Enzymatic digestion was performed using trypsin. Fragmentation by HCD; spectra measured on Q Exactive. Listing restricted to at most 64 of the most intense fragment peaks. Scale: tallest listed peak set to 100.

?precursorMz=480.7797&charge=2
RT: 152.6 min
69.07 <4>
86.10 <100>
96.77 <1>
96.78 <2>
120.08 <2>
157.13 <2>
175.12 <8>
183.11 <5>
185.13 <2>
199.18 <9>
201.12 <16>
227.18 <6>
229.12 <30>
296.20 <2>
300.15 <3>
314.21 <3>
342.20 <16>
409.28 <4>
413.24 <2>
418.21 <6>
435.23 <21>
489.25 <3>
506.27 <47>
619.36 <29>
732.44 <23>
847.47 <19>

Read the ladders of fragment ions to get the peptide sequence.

The uncharged mass of the precursor at m/z 480.7797 (2+) is 959.545 Da.

y series (read from the C-terminus; start 19.018, water plus a proton):
y1 175.12: +156.10 = R
y3 435.23: +260.11 = tentatively L/I + M(+15.99), or P + Y, order unknown
y4 506.27: +71.04 = A
y5 619.36: +113.09 = L/I
y6 732.44: +113.08 = L/I
y7 847.47: +115.03 = D
From the last y ion to the intact peptide (MH+): 113.08 = L/I

b-ion ladder, read starting at the N-terminus, from a single proton (1.007):
b2 229.12: +228.11 = tentatively D + L/I, or E + V, or M + P, order unknown
b3 342.20: +113.08 = L/I

These steps get as far as LDLLA[gap 260.11]R, leaving the gaps open. Mass does not tell L from I, so L stands for either.

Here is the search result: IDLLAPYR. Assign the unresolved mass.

260.11: PY, 260.116 by calculation
The whole peptide comes to 959.544 Da, against 959.545 measured.

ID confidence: 99%
Fragment assignments: {"imm. L/I": 86.10, "int. LA-CO": 157.13, "y1": 175.12, "int. LA": 185.13, "int. LL-CO": 199.18, "a2": 201.12, "int. LL": 227.18, "b2": 229.12, "a3": 314.21, "b3": 342.20, "int. DLLA": 413.24, "y3-NH3": 418.21, "y3": 435.23, "y4-NH3": 489.25, "y4": 506.27, "y5": 619.36, "y6": 732.44, "y7": 847.47}